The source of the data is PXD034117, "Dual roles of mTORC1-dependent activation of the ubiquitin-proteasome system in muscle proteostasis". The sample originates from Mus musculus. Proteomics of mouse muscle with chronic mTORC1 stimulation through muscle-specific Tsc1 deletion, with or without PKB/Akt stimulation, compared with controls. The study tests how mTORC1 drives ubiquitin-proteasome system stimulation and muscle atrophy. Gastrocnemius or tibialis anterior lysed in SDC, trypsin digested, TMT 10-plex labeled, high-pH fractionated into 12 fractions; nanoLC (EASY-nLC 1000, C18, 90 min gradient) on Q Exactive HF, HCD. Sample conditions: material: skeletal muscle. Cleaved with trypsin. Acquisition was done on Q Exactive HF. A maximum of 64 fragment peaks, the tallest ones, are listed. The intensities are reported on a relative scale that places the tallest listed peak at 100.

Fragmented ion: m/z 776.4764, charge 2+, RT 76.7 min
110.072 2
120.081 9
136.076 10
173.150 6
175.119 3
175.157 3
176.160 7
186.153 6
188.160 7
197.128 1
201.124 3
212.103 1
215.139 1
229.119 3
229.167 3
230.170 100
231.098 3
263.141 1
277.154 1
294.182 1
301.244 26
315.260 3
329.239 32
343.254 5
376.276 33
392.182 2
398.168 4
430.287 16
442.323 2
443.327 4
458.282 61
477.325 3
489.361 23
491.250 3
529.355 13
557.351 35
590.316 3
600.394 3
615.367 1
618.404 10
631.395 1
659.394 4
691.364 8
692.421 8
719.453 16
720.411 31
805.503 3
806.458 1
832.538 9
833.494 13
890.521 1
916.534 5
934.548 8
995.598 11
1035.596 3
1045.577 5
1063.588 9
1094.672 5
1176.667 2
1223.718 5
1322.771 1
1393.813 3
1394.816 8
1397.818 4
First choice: (+229.16)-VEVYLTELK(+229.16) (confidence 99%)
Modifications: a TMT 6/10/11-plex tag on the N-terminus and a TMT 6/10/11-plex tag on K9
Theoretical neutral mass: 1550.9325 Da
Precursor mass error: +3.7 ppm
Intensity explained: 83%
Backbone bonds with an ion: 8 of 8
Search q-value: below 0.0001
Protein match: Ubiquitin carboxyl-terminal hydrolase 15 (Usp15, Q8R5H1)
Location: 129-137
Taxon: Mus musculus
Measured neutral mass: 1550.938 Da
Fragment assignments: 136.076 [immonium Y] | 197.128 [internal LT-H2O] | 201.124 [internal EV-CO] | 215.139 [internal LT] | 229.119 [internal EV] | 230.170 [intact tag] | 231.098 [internal TE] | 263.141 [internal VY] | 277.154 [internal YL] | 301.244 [a1+] | 329.239 [b1+] | 376.276 [y1+] | 392.182 [internal EVY] | 430.287 [a2+] | 458.282 [b2+] | 489.361 [y2+] | 529.355 [a3+] | 557.351 [b3+] | 600.394 [y3-H2O+] | 618.404 [y3+] | 692.421 [a4+] | 719.453 [y4+] | 720.411 [b4+] | 805.503 [a5+] | 832.538 [y5+] | 833.494 [b5+] | 916.534 [b6-H2O+] | 934.548 [b6+] | 995.598 [y6+] | 1035.596 [a7+] | 1045.577 [b7-H2O+] | 1063.588 [b7+] | 1094.672 [y7+] | 1176.667 [b8+] | 1223.718 [y8+]